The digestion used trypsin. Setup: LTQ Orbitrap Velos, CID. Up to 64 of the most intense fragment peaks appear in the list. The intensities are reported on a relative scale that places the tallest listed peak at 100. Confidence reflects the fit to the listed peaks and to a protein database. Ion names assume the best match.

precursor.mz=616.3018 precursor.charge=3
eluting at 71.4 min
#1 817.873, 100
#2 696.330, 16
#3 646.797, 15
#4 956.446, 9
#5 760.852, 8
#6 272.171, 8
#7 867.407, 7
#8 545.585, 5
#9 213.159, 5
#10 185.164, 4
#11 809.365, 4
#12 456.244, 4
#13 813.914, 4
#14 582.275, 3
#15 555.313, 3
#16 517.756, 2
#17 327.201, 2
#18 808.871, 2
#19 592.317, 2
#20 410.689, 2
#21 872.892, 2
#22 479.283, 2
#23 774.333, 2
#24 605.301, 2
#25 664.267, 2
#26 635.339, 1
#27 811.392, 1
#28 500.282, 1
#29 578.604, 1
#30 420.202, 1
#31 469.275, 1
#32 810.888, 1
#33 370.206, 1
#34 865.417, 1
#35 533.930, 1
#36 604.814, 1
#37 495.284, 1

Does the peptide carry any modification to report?
No modification to report.

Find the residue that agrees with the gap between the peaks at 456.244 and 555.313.
The difference is 99.069, which corresponds to valine (V), residue mass 99.068.

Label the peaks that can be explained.
420.202 y3, 664.267 y5, 410.689 y6++, 517.756 y8++, 582.275 y9++, 646.797 y10++, 696.330 y11++, 760.852 y12++, 817.873 y13++, 545.585 y13+++, 867.407 y14++, 578.604 y14+++, 213.159 b2, 327.201 b3, 456.244 b4, 555.313 b5, 592.317 b10++, 808.871 y13-H2O++, 809.365 y13-NH3++, 185.164 a2, 500.282 internal-ETLR

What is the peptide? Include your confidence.
  IVNEVEETLREDMNR | 99%